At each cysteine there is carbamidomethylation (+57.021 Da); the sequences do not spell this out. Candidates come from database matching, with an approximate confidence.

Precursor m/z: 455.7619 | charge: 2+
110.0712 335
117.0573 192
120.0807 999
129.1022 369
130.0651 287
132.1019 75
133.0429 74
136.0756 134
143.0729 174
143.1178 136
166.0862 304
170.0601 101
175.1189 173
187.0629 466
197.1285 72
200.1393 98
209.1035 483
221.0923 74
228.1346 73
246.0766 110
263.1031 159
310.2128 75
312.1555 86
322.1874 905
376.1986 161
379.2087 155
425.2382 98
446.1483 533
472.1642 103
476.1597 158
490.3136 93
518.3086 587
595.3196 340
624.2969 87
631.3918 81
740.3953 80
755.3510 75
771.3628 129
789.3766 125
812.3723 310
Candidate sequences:
1. AHIPVLNF	98%
Molecular formula: C44H67N11O10
Precursor mass error: +2.2 ppm
Bonds covered: 5 of 7
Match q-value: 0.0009
Peptide ends: one end was not made by the enzyme
Order not fixed by the main ion series: A1-H2, P4-V5
Annotation:
110.0712 imm H
120.0807 imm F
166.0862 y1
197.1285 int. PV
200.1393 int. LN-CO
209.1035 b2
228.1346 int. LN
263.1031 y2-NH3
310.2128 int. IPV
322.1874 b3
490.3136 a5
518.3086 b5
631.3918 b6

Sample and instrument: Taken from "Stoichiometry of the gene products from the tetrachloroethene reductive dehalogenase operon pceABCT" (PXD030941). The protease used was trypsin. Data were collected on Orbitrap Exploris 480.